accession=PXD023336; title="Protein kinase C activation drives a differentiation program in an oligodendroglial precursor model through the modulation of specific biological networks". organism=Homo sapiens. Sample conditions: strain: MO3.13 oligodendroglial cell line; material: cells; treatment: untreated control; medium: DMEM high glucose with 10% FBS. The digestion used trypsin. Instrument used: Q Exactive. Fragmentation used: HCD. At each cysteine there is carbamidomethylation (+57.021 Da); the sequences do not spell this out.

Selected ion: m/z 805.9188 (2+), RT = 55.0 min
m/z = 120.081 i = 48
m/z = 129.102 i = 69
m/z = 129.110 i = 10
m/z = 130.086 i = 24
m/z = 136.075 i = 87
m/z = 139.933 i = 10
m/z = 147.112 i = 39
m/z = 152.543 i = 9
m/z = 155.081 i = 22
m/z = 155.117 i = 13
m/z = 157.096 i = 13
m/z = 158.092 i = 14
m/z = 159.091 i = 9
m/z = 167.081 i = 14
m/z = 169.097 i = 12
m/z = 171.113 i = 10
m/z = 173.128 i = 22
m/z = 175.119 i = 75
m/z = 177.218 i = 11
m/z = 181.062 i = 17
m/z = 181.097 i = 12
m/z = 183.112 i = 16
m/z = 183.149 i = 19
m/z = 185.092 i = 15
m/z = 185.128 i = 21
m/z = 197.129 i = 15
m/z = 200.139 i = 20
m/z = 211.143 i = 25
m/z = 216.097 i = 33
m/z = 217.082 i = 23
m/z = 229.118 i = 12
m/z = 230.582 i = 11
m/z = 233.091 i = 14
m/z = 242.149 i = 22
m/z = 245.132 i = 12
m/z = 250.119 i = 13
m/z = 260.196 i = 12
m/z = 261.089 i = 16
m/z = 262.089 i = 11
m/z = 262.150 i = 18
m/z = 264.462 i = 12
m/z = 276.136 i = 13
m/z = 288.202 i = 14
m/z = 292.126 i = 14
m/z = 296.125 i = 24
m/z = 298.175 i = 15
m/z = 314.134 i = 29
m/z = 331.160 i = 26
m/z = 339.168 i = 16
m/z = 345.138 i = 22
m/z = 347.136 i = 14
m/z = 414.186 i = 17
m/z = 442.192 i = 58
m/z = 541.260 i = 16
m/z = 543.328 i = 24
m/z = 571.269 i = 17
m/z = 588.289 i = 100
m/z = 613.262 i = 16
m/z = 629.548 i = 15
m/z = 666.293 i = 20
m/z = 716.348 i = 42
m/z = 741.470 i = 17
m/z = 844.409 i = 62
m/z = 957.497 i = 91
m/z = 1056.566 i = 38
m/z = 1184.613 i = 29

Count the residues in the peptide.
A total of 14 residues.

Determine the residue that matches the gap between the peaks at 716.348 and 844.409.
The spacing of 128.061 matches glutamine (Q), whose residue mass is 128.059.

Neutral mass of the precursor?
The neutral mass is 1609.823 Da, from (m/z − 1.00728) × 2.

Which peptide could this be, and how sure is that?
LPSEQVLQQPMNAR
Confidence: high, 99%

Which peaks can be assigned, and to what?
158.092 [y1-NH3]; 175.119 [y1]; 183.149 [a2]; 211.143 [b2]; 296.125 [int. PSE-H2O]; 298.175 [b3]; 314.134 [int. PSE]; 345.138 [int. SEQ]; 442.192 [int. PSEQ]; 541.260 [int. PSEQV]; 571.269 [y5-NH3]; 588.289 [y5]; 716.348 [y6]; 844.409 [y7]; 957.497 [y8]; 1056.566 [y9]; 1184.613 [y10]